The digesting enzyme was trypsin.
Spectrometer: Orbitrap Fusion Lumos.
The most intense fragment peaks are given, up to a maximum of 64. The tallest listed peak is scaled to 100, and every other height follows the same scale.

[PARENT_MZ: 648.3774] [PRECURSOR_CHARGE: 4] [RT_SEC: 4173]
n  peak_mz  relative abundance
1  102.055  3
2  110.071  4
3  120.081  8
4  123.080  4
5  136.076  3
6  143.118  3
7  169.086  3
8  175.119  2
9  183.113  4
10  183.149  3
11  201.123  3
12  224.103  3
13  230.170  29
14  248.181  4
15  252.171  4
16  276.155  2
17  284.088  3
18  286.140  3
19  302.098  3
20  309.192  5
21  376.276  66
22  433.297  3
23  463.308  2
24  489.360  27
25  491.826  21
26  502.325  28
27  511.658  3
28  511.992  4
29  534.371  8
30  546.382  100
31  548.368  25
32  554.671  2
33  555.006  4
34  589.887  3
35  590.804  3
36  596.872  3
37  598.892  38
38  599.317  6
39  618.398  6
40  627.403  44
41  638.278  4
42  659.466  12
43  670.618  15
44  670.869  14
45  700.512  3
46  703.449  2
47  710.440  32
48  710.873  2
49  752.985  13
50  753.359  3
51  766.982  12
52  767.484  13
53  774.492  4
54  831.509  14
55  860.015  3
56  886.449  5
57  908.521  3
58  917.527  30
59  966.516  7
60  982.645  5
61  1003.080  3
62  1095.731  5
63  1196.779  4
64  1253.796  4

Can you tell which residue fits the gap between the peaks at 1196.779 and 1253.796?
A difference of 57.017 is observed; it matches glycine (G), residue mass 57.021.

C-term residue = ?
Lysine, i.e. K.

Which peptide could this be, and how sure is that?
(+229.16)-LK(+229.16)GPQITGPS(+79.97)LEGDLGLK(+229.16)
Assignment confidence: 99%

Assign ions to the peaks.
102.055 → immonium E
230.170 → cleaved tag
284.088 → int EGD-H2O
286.140 → int GDL
302.098 → int EGD
376.276 → y_1
489.360 → y_2
491.826 → b_5 2+
546.382 → y_3
548.368 → b_6 2+
589.887 → b_7-H2O 2+
598.892 → b_7 2+
618.398 → b_8-H2O 2+
627.403 → b_8 2+
659.466 → y_4
700.512 → b_2
710.440 → b_10-H3PO4 2+
766.982 → b_11-H3PO4 2+
767.484 → b_11-H3PO4 2+ isotope
774.492 → y_5
831.509 → y_6
860.015 → b_13-H3PO4 2+
917.527 → b_14-H3PO4 2+
966.516 → b_14 2+
982.645 → b_5
1095.731 → b_6
1196.779 → b_7
1253.796 → b_8

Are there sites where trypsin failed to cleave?
Number missed: 1, directly after K2.